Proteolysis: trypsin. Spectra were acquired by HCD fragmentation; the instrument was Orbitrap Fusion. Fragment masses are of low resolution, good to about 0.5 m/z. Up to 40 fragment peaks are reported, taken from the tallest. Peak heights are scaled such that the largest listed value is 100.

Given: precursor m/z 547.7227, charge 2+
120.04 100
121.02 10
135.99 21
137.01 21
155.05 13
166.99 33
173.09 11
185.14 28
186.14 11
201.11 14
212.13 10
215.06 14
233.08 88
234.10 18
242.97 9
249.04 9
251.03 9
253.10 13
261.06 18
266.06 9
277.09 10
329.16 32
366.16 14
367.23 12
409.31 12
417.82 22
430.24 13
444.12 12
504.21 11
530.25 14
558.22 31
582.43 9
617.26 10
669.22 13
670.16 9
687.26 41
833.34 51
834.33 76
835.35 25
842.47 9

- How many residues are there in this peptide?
  Length: 8 residues.

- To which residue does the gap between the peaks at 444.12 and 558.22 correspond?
  Gap of 114.10 observed, consistent with residue mass 114.04 for asparagine (N).

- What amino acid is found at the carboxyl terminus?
  Lysine (K).

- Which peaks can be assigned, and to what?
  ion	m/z
immonium F	120.04
y(1)+	155.05
a(2)+	233.08
b(2)-H2O+	242.97
b(2)+	261.06
y(6)++	417.82
y(3)+	444.12
y(4)+	558.22
y(5)-H2O+	669.22
y(5)+	687.26
y(6)+	834.33
y(6)+ isotope	835.35

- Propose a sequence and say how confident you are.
  EMFENC(+57.02)EK(+8.01)
Reliability: 99%